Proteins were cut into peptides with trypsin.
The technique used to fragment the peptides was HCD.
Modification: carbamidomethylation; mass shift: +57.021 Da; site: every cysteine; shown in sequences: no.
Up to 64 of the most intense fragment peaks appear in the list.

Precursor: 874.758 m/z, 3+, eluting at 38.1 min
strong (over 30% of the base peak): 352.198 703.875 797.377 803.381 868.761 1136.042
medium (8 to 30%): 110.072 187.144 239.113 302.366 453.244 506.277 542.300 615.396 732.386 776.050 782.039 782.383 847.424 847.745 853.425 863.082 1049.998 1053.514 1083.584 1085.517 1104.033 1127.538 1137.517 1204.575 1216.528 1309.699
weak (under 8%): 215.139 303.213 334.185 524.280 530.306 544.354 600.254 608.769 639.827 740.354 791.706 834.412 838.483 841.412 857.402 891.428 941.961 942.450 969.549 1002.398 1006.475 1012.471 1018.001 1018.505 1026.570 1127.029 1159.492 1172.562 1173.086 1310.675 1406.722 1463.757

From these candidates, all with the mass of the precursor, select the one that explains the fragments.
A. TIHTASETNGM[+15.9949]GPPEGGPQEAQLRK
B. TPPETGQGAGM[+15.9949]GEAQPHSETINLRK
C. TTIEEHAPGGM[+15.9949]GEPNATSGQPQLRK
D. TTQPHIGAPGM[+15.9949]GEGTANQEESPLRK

A = TIHTASETNGM[+15.9949]GPPEGGPQEAQLRK.

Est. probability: 99%
Explained peaks: 803.381 y23+++ | 1136.042 y22++ | 352.198 b3+ | 868.761 precursor-H2O+++ | 797.377 y15-NH3++ | 703.875 y13++ | 1085.517 y21++ | 853.425 precursor-CH4SO+++ | 110.072 imm H | 732.386 y14++ | 187.144 a2+ | 1204.575 y23++ | 1049.998 y20++ | 542.300 y10++ | 1309.699 y12+ | 1083.584 y10+ | 453.244 b4+ | 1216.528 b12+ | 1104.033 y22-CH4SO++ | 615.396 y5+ | 239.113 int HT | 1127.538 y22-NH3++ | 506.277 b5-H2O+ | 1053.514 y21-CH4SO++ | 841.412 b8+ | 834.412 y16++ | 1026.570 y9+ | 1406.722 y13+ | 969.549 y8+ | 303.213 y2+ | 1463.757 y14+ | 544.354 y4+ | 1159.492 b11+ | 1127.029 y22-H2O++ | 524.280 b5+ | 1012.471 b10+ | 1172.562 y23-CH4SO++ | 1006.475 y19++ | 891.428 y17++ | 740.354 b7+ | 1018.505 y20-CH4SO++ iso1 | 334.185 b3-H2O+ | 941.961 y18++ | 608.769 b12++ | 1018.001 y20-CH4SO++ | 215.139 b2+ | 600.254 b12-NH3++